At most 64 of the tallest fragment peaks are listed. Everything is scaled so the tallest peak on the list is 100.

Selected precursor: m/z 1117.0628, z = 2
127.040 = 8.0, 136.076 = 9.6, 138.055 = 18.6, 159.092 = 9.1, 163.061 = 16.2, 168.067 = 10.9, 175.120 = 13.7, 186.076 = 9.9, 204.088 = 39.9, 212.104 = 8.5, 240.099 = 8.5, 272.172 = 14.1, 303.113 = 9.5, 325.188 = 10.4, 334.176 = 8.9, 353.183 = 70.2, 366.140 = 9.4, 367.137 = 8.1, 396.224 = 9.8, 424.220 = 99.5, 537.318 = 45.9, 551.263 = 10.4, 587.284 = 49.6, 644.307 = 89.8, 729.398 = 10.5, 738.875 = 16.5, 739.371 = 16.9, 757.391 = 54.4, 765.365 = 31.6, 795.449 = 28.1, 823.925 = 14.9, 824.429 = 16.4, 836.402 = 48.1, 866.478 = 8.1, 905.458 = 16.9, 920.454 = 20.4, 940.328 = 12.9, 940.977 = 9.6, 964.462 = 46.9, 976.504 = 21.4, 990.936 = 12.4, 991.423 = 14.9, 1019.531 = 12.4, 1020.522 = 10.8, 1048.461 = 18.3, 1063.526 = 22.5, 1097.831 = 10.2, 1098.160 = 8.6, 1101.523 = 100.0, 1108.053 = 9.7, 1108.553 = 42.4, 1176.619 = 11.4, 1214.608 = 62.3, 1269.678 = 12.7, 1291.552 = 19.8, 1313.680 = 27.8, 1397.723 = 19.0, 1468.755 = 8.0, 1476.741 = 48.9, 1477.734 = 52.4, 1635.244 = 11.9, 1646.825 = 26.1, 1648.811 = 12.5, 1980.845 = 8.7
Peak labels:
mz,ion
136.08,Y immonium
175.12,y1
212.10,a2
240.10,b2
325.19,a3
334.18,int(YGI)
353.18,b3
396.22,a4
424.22,b4
551.26,y10²⁺
587.28,b5
644.31,b6
729.40,a7
738.88,y13²⁺
739.37,y13²⁺+i
757.39,b7
765.37,y7
823.93,y15²⁺
824.43,y15²⁺+i
836.40,y8
905.46,y16²⁺
920.45,b8
940.98,y17²⁺
964.46,y9
1019.53,b9
1101.52,y10
1108.05,prec-H2O²⁺
1108.55,prec-NH3²⁺
1214.61,y11
1269.68,b11
1313.68,y12
1397.72,b12
1468.76,b13
1476.74,y13
1477.73,y13+i
Candidate: [Gln->pyro-Glu]-QQLAYGIYVIHQAGNGTFNR
P(correct): 0.99
Error: +1.5 ppm
Organism: Homo sapiens

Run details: The sample material stems from Homo sapiens. The proteins underwent trypsin digestion. Note that fragmentation was by HCD.